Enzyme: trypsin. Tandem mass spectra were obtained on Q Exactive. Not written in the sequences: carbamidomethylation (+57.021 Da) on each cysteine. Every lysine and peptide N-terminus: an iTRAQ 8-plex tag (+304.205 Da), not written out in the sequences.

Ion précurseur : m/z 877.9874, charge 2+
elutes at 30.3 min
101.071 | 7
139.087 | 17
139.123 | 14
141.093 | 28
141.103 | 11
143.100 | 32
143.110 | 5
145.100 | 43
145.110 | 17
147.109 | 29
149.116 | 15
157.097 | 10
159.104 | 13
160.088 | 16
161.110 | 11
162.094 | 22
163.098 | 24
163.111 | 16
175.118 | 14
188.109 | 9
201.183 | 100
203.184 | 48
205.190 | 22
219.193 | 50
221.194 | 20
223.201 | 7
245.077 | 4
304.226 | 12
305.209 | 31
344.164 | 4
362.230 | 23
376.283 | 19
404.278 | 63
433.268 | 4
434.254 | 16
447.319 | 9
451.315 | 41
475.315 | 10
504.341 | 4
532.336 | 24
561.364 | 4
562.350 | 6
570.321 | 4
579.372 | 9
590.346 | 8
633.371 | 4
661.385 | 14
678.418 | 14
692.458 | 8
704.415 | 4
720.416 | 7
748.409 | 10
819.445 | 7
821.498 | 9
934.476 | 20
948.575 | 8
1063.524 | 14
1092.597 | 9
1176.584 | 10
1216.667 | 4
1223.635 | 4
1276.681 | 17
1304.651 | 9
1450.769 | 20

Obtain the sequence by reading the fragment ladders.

The neutral mass of the precursor (m/z 877.9874, 2+) is 1753.960 Da.

y ions: C-terminus first, starting mass water plus a proton (19.018):
y1 451.315: +432.297 = K(+304.21)
y2 579.372: +128.057 = Q
y3 692.458: +113.086 = L/I
y4 821.498: +129.040 = E
y? 1223.635: +402.137 = residues left unassigned
From the end of the y ladder to the whole peptide (MH+): 531.33 = possibly A + R, or L/I + N, or Q + V, after taking off the terminal +304.21 (order not shown)

The b-ion series, read from the N-terminus, with a start of 1.007 (one proton):
b1 404.278: +403.271 = V with the terminal +304.21
b2 532.336: +128.058 = Q
b3 661.385: +129.049 = E
b4 748.409: +87.024 = S
b5 819.445: +71.036 = A
b6 934.476: +115.031 = D
b7 1063.524: +129.048 = E
b9 1304.651: +241.127 = possibly L/I + Q (order not shown)
Final b -> MH+ less water: 432.31 = K(+304.21)

We match the spectrum to VQESADELQK, calculated mass 1753.967 Da. Telling L from I takes more than these masses.

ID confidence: secure
Fragment annotation:
immonium Q 101.071
cleaved tag 305.209
a1+ 376.283
b1+ 404.278
y1+ 451.315
a2+ 504.341
b2+ 532.336
y2-H2O+ 561.364
y2-NH3+ 562.350
y2+ 579.372
b3+ 661.385
y3+ 692.458
a4+ 720.416
b4+ 748.409
b5+ 819.445
y4+ 821.498
b6+ 934.476
b7+ 1063.524
y8+ 1223.635
b9+ 1304.651